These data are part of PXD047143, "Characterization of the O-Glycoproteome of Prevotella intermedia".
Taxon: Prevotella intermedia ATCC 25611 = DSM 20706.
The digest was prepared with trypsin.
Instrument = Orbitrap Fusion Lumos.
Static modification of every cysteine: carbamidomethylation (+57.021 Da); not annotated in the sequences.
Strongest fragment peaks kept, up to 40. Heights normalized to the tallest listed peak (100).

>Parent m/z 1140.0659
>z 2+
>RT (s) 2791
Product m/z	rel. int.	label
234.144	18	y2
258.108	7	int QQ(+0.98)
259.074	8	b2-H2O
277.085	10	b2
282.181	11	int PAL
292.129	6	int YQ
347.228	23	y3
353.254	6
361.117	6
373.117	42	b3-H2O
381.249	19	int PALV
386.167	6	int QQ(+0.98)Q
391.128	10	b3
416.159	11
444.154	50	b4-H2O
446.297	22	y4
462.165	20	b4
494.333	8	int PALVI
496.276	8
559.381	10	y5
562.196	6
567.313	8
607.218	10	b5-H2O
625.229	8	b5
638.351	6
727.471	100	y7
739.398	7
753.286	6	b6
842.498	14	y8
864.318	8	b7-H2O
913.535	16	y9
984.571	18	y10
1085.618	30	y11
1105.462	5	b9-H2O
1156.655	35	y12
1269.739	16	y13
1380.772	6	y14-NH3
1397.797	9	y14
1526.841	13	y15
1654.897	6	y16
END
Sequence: EM(+15.99)NAYQQ(+0.98)QLATAADPALVISK
Certainty: secure
Other contenders: none in contention
Chemical formula: C98H159N25O35S | Calculated monoisotopic mass: 2278.1151 Da | Precursor mass error: +0.9 ppm | Intensity explained: 91% | Bonds covered: 17 of 20 | Residues whose order the peaks leave open: E1-M2, P15-A16, S20-K21